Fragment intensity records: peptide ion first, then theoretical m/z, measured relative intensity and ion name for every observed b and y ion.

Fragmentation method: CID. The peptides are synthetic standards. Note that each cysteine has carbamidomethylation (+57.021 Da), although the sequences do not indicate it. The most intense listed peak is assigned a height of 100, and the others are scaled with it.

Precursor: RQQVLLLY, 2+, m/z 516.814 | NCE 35
182.081	10	y1
295.165	17	y2
369.735	16	b6²⁺
408.249	5	y3
426.277	100	b7²⁺
625.378	10	b5
738.462	37	b6
851.546	35	b7

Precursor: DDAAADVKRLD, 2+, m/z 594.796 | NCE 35
231.061	11	b2
247.129	8	y2
302.098	21	b3
315.700	6	y5²⁺
373.135	18	b4
393.685	1	b8²⁺
403.230	14	y3
408.732	8	y7²⁺
444.173	28	b5
471.736	30	b9²⁺
479.769	100	y9²⁺
528.278	60	b10²⁺
531.325	26	y4
537.283	77	y10²⁺
559.199	17	b6
630.393	34	y5
658.268	5	b7
745.420	37	y6
786.363	2	b8
816.457	35	y7
887.495	13	y8
942.464	16	b9
958.532	4	y9

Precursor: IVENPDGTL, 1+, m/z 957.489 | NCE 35
456.245	11	b4
502.251	100	y5
553.298	3	b5
616.294	36	y6
668.325	13	b6
725.346	15	b7
745.336	21	y7
826.394	80	b8
844.405	2	y8

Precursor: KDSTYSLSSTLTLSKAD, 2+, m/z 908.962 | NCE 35
331.161	1	b3
333.177	9	y3
420.209	18	y4
424.740	3	y8²⁺
432.209	3	b4
441.714	1	b8²⁺
468.256	1	y9²⁺
533.293	8	y5
535.754	3	b10²⁺
592.296	1	b11²⁺
595.272	8	b5
611.830	3	y12²⁺
634.341	18	y6
642.820	3	b12²⁺
682.304	6	b6
693.362	1	y13²⁺
699.362	3	b13²⁺
742.878	4	b14²⁺
747.425	9	y7
787.401	3	y15²⁺
795.388	31	b7
806.925	8	b15²⁺
842.444	100	b16²⁺
844.915	6	y16²⁺
848.472	8	y8
882.420	25	b8
935.504	12	y9
969.452	9	b9
1022.536	42	y10
1070.500	12	b10
1135.620	13	y11
1183.584	23	b11
1222.652	26	y12
1284.632	17	b12
1385.716	12	y13
1397.716	36	b13
1484.748	26	b14
1486.764	3	y14
1573.796	12	y15
1612.843	1	b15
1688.823	9	y16